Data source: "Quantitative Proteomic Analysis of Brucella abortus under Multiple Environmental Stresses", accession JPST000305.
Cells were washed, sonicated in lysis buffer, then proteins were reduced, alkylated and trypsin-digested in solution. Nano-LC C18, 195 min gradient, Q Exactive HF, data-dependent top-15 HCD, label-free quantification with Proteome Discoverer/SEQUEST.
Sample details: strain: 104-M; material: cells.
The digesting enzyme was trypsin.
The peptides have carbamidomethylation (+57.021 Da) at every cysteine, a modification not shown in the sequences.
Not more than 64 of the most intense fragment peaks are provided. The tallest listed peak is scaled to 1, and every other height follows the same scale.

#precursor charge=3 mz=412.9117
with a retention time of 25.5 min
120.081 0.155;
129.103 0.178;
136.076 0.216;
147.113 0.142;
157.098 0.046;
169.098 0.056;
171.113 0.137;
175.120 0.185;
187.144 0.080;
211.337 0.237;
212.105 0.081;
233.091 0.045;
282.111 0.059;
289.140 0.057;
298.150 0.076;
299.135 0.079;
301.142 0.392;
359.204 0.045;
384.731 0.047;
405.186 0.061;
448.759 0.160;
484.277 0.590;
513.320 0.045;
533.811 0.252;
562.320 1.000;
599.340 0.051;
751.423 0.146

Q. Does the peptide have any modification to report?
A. None.

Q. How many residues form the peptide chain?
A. Peptide length = 12 residues.

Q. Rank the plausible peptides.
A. {"LGVAQGSVRPPR": "99%"}

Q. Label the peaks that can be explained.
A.
175.120 → y1
384.731 → y7++
448.759 → y8++
484.277 → y9++
533.811 → y10++
562.320 → y11++
171.113 → b2
751.423 → y7-NH3
129.103 → int. GV-CO
157.098 → int. GV

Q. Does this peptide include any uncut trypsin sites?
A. There are none.

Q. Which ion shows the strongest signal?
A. It is y11++ at m/z 562.320: the last 11 residues (GVAQGSVRPPR), charge 2+.

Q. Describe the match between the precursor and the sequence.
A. A theoretical m/z of 412.9106 puts the error at +2.8 ppm.

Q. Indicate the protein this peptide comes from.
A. Probable cytosol aminopeptidase (pepA, Q57E51), residues 231 to 242.